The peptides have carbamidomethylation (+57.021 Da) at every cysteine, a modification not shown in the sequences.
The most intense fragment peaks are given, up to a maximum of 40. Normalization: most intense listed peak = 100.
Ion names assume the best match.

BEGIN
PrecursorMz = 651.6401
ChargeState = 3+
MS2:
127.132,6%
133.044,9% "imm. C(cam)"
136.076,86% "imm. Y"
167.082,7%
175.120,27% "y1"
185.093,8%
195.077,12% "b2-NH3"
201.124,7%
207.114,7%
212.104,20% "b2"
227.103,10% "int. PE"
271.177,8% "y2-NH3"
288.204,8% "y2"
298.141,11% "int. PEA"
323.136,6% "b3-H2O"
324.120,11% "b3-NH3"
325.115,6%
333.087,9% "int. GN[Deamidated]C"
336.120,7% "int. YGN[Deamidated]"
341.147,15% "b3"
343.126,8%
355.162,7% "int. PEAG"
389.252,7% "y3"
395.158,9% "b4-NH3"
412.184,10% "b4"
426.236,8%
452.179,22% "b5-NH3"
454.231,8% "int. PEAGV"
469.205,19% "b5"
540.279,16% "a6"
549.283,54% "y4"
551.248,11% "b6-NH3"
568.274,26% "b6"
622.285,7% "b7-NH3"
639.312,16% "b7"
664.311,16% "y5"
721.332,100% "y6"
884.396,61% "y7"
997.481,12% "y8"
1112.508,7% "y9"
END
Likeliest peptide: NPEAGVATTDLYGN[Deamidated]CTLR, confident
PTMs: deamidation on N14; Molecular formula: C81H129N23O31S; Matched intensity: 92%; Bond coverage: 15 of 17; Organism: Mus musculus; Residues whose order the peaks leave open: N1-P2

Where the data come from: The sample was taken from Mus musculus. Conditions of this sample: strain: C57BL/6J; material: pancreatic islets.